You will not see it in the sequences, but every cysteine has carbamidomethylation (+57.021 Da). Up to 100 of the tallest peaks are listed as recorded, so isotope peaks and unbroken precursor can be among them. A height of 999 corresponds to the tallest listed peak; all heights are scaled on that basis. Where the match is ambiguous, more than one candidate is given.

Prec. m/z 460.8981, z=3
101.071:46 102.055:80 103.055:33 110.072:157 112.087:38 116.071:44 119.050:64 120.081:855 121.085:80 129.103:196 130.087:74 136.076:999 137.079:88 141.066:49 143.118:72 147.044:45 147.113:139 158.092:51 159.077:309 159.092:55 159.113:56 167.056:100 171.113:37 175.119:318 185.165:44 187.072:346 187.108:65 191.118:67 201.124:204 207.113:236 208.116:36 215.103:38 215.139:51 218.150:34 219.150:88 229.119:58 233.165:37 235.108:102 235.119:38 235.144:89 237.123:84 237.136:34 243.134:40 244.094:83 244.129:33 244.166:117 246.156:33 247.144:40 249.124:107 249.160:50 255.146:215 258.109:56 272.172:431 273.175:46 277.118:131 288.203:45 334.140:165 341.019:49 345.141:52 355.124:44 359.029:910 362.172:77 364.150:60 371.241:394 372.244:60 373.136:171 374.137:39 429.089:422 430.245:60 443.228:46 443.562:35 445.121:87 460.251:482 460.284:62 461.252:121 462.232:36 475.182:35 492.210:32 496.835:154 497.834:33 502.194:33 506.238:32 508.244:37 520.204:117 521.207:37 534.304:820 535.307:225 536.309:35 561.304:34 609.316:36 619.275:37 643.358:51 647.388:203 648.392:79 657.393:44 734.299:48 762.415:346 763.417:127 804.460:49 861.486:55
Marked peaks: 175.12: y1 +R, 272.17: y2 +P, 371.24: y3 +V, 534.30: y4 +Y, 647.39: y5 +L, 762.42: y6 +D, 861.49: y7 +V, 187.07: b2 +DA, 244.09: b3 +G, 373.14: b4 +E, 520.20: b5 +F, 619.28: b6 +V, 734.30: b7 +D, 158.09: y1-NH3, 255.15: y2-NH3, 355.12: b4-H2O, 502.19: b5-H2O, 159.08: a2, 345.14: a4, 492.21: a5, 187.11: int(VD-CO), 201.12: int(DL-CO), 215.10: int(VD), 219.15: int(FV-CO), 229.12: int(DL), 247.14: int(FV), 249.12: int(EF-CO), 258.11: int(AGE), 277.12: int(EF), 334.14: int(GEF), 362.17: int(FVD), 102.06: imm(E), 112.09: imm(R-NH3), 120.08: imm(F), 136.08: imm(Y), 121.09: imm(F) isotope, 137.08: imm(Y) isotope, 273.18: y2 isotope, 372.24: y3 isotope, 374.14: b4 isotope, 521.21: b5 isotope, 535.31: y4 isotope, 536.31: y4 2nd isotope, 648.39: y5 isotope, 763.42: y6 isotope
Top candidate: DAGEFVDLYVPR
Chance of being right: 99%
Not ruled out: none close
Modifications: none; Monoisotopic mass: 1379.6721 Da; Bond coverage: 10 of 11; From protein: Small ribosomal subunit protein eS21 (RPS21, P63220); Position in protein: 4-15; Protein's organism: Homo sapiens; Neutral mass: 1379.672 Da; Residues the ladder does not order: D1-A2

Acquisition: organism=Homo sapiens. Sample details: material: bladder tissue; method: LC-MS/MS, Q Exactive HF. Fragmentation method: HCD.